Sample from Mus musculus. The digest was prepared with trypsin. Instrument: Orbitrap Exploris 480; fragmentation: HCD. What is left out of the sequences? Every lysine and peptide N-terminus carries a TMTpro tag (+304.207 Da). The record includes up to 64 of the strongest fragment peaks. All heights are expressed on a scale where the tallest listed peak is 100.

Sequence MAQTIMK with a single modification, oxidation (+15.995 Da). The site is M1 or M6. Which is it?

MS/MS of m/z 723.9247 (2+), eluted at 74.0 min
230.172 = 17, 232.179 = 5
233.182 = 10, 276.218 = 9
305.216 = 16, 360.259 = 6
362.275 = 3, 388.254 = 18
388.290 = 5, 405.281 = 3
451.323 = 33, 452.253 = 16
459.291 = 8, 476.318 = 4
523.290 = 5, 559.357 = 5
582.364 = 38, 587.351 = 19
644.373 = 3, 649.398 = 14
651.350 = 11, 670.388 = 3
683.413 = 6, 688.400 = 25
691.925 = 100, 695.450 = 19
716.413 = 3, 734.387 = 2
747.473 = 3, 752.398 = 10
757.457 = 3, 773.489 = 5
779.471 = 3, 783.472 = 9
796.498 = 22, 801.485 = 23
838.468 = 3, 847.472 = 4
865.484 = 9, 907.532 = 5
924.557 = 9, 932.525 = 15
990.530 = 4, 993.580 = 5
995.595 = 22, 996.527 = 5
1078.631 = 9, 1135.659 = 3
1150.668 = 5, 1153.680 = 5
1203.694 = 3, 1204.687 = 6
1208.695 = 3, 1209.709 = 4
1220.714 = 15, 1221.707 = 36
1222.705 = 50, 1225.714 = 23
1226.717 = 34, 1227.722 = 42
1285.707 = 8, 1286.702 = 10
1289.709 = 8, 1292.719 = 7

The site is M1: M(ox)AQTIMK. On the basis of y2 at 582.364, y4 at 796.498 and y6 at 995.595, the site that fits is M1, not M6.

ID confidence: very strong
Fragment annotation: 451.323 = y1, 582.364 = y2, 695.450 = y3, 796.498 = y4, 924.557 = y5, 995.595 = y6, 452.253 = b1, 523.290 = b2, 651.350 = b3, 752.398 = b4, 865.484 = b5, 996.527 = b6, 779.471 = y4-NH3, 907.532 = y5-NH3, 459.291 = b2-CH4SO, 587.351 = b3-CH4SO, 688.400 = b4-CH4SO, 734.387 = b4-H2O, 801.485 = b5-CH4SO, 847.472 = b5-H2O, 932.525 = b6-CH4SO, 691.925 = precursor-CH4SO(2+), 305.216 = whole tag